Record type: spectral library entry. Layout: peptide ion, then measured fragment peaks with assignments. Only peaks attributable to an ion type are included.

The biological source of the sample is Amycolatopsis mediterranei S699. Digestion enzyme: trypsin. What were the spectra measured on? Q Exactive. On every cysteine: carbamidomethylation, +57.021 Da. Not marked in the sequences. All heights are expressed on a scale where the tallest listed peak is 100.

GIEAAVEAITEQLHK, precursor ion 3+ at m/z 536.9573
peak 129.102 7 y_1-H2O
peak 143.117 100 a_2
peak 171.112 33 b_2
peak 173.092 4 int EA-CO
peak 201.087 8 int EA
peak 266.160 4 y_2-H2O
peak 272.123 13 int EAA
peak 284.171 10 y_2
peak 300.154 10 b_3
peak 353.180 4 b_4-H2O
peak 371.191 5 b_4
peak 525.781 4 y_9-H2O²⁺
peak 655.352 3 y_12²⁺
peak 755.404 16 y_6
peak 868.478 8 y_7
peak 869.488 8 y_7 13C
peak 939.521 11 y_8
peak 940.521 11 y_8 13C
peak 1068.563 9 y_9
Probability: 99%

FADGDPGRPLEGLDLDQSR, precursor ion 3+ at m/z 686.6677
peak 175.119 7 y_1
peak 187.071 2 int AD
peak 191.118 61 a_2
peak 219.113 34 b_2
peak 244.092 3 int DQ
peak 288.082 4 int DGD
peak 311.182 10 int PGR
peak 334.138 8 b_3
peak 390.210 20 y_3
peak 505.238 8 y_4
peak 506.183 2 b_5
peak 618.322 18 y_5
peak 650.361 3 int PGRPLE
peak 733.345 9 y_6
peak 768.396 4 y_14-NH3²⁺
peak 776.907 100 y_14²⁺
peak 862.930 3 y_16²⁺
peak 903.450 7 y_8
peak 920.448 13 y_17²⁺
peak 955.957 7 y_18²⁺
peak 1242.620 8 y_11
peak 1243.629 9 y_11 13C
Probability: 99%

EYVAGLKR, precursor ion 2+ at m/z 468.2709
peak 72.081 100 imm V
peak 84.045 18 imm E-H2O
peak 84.081 23 imm K-NH3
peak 86.097 50 imm L/I
peak 102.055 13 a_1
peak 136.075 38 imm Y
peak 175.118 49 y_1
peak 265.117 59 a_2
peak 272.682 19 y_5²⁺
peak 275.102 10 b_2-H2O
peak 293.112 28 b_2
peak 303.212 9 y_2
peak 322.216 15 y_6²⁺
peak 374.169 13 b_3-H2O
peak 459.263 35 precursor-H2O²⁺
peak 473.324 47 y_4
peak 544.357 98 y_5
peak 643.424 55 y_6
Probability: 99%

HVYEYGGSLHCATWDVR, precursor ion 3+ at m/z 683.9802
peak 175.118 15 y_1
peak 209.139 71 a_2
peak 237.134 54 b_2
peak 265.117 6 int YE-CO
peak 274.187 100 y_2
peak 293.113 8 int YE
peak 382.187 7 b_3-H2O
peak 522.736 6 y_8²⁺
peak 523.235 7 y_8²⁺ 13C
peak 676.335 8 y_5
peak 747.381 13 y_6
peak 761.344 6 y_13²⁺
peak 889.390 6 y_7-H2O
peak 893.374 3 b_8
peak 907.405 34 y_7
peak 908.403 37 y_7 13C
peak 1006.453 9 b_9
peak 1044.453 10 y_8
peak 1045.464 10 y_8 13C
Probability: 99%

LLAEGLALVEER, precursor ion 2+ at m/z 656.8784
peak 157.134 5 int LA-CO
peak 173.091 4 int AE-CO
peak 175.119 19 y_1
peak 185.129 14 int LA
peak 199.180 100 a_2
peak 201.087 17 int AE
peak 227.175 62 b_2
peak 242.149 3 int GLA
peak 258.109 23 int AEG
peak 298.212 19 b_3
peak 300.155 3 int EGL
peak 304.160 20 y_2
peak 314.169 4 int LAE
peak 355.233 4 int GLAL
peak 371.193 9 int LAEG
peak 433.202 11 y_3
peak 456.284 3 a_5
peak 484.275 4 b_5
peak 532.273 21 y_4
peak 645.354 35 y_5
peak 716.392 62 y_6
peak 829.473 13 y_7
peak 886.499 69 y_8
peak 1015.543 40 y_9
peak 1086.577 96 y_10
peak 1199.651 4 y_11
Probability: 99%